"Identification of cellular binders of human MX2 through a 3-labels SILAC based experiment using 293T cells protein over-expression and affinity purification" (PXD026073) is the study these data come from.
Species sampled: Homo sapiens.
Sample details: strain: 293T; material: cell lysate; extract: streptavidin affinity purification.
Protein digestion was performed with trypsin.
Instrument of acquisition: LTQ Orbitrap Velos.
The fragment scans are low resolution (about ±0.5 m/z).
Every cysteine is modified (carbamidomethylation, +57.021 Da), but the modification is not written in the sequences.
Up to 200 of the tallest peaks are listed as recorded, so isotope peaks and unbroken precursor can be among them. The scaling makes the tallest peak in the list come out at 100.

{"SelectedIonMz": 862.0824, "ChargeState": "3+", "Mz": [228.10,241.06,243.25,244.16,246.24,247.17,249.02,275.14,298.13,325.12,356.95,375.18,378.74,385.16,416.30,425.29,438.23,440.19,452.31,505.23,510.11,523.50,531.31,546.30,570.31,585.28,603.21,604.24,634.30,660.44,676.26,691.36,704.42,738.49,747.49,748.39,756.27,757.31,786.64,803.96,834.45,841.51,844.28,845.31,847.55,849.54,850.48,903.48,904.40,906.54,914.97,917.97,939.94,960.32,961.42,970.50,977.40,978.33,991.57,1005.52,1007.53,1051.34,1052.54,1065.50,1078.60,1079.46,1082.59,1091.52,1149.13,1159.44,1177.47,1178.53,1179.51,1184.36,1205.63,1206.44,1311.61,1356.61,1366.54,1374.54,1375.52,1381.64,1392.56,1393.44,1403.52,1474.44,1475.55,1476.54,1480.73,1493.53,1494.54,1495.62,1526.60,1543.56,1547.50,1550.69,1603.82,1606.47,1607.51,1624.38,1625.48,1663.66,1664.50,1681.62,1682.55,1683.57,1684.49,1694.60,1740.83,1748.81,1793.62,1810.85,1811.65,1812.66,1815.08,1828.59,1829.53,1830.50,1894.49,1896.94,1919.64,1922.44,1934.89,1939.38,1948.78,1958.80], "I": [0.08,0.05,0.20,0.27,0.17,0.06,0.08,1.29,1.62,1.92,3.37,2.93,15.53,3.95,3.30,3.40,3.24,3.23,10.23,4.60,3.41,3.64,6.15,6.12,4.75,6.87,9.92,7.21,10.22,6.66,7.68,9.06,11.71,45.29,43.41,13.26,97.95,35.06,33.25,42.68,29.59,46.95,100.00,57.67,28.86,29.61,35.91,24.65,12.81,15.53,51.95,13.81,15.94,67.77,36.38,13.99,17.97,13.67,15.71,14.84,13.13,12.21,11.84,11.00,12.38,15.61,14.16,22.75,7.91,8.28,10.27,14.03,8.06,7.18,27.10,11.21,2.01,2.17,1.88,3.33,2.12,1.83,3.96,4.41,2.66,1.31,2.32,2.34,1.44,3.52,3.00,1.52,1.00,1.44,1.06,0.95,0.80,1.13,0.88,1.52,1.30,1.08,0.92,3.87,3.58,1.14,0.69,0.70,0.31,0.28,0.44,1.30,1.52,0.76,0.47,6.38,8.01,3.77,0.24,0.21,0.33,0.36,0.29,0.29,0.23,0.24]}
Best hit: N[+0.9840]SSLAEFVQSLSQTMGFPQDQIR
Estimated confidence: fairly confident, 95%
Mods: deamidation on N1; Elemental formula: C111H174N30O39S; Calculated mass: 2583.2275 Da; Matched intensity: 56%; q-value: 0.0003; From protein: Ubiquitin carboxyl-terminal hydrolase 7 (USP7, Q93009); Location: 599-621; Stretches of unproven order: N1-E6, S10-L11, S12-Q13, P18-Q19
Fragment annotation:
ion	m/z
a4	375.18
y6^2	378.74
b4-H2O	385.16
y3	416.30
y7^2	452.31
y4	531.31
y9^2	546.30
b6-H2O	585.28
b6	603.21
y12^2	704.42
b14-H2O^2	738.49
b14^2	747.49
y6	756.27
y6 iso1	757.31
b15-H2O^2	803.96
b16^2	841.51
b8	849.54
y7	903.48
y7 iso1	904.40
b17^2	914.97
y16^2	917.97
y8	960.32
y8 iso1	961.42
b9	977.40
b9 iso1	978.33
y17^2	991.57
y19-H2O^2	1082.59
y9	1091.52
b21^2	1149.13
b11-H2O	1159.44
b11	1177.47
b22^2	1205.63
b13-H2O	1374.54
b13-H2O iso1	1375.52
b13	1392.56
b14	1493.53
b14 iso1	1494.54
b16	1681.62
b16 iso1	1682.55